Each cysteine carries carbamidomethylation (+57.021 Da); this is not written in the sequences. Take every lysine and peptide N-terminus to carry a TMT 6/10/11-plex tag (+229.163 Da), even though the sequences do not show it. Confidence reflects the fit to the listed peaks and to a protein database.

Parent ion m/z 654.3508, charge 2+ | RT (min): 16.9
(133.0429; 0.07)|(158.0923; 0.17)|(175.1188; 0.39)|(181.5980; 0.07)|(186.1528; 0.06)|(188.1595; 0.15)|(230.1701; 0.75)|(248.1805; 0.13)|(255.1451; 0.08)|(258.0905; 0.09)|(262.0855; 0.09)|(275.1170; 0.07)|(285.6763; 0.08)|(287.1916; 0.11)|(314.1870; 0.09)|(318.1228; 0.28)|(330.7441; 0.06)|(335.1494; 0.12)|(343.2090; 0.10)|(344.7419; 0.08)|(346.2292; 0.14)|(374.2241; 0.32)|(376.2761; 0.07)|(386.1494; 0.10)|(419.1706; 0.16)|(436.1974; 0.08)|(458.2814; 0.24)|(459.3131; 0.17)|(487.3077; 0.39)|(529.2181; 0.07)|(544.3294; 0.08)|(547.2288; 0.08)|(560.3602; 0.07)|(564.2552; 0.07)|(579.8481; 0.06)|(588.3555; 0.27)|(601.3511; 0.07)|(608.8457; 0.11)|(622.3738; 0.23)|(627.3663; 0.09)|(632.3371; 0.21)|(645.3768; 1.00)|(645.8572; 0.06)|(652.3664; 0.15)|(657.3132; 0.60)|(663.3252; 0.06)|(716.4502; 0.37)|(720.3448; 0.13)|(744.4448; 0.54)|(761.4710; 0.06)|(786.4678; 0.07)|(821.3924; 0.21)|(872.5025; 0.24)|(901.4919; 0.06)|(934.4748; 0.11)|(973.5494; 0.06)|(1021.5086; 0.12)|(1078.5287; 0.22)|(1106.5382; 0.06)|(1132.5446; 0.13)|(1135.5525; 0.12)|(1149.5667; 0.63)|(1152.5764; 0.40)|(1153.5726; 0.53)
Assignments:
- 175.1188: y1 +R
- 335.1494: y2 +C
- 436.1974: y3 +T
- 564.2552: y4 +Q
- 663.3252: y5 +V
- 720.3448: y6 +G
- 821.3924: y7 +T
- 934.4748: y8 +L
- 1021.5086: y9 +S
- 287.1916: b1 +G
- 374.2241: b2 +S
- 487.3077: b3 +L
- 588.3555: b4 +T
- 645.3768: b5 +G
- 744.4448: b6 +V
- 872.5025: b7 +Q
- 973.5494: b8 +T
- 158.0923: y1-NH3
- 318.1228: y2-NH3
- 419.1706: y3-NH3
- 547.2288: y4-NH3
- 627.3663: b5-H2O
- 346.2292: a2
- 459.3131: a3
- 560.3602: a4
- 716.4502: a6
- 262.0855: TC internal
- 133.0429: C(cam) immonium
- 230.1701: whole tag
Putative IDs: {"GSLTGVQTCR": "confident"}
Modified residues: only the fixed ones | Formula: C50[13C]4H95N16[15N]O18S | Theoretical neutral mass: 1306.6866 Da | Precursor mass error: +0.3 ppm | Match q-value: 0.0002 | Residues the ladder does not order: none

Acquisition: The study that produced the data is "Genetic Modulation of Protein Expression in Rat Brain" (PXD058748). The sample was prepared from Rattus norvegicus. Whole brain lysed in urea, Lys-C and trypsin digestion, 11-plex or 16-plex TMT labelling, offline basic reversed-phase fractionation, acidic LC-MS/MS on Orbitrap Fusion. Sample conditions: material: whole brain. Enzymatic digestion was performed using trypsin. The instrument in this experiment was Orbitrap Fusion; ions were fragmented by HCD.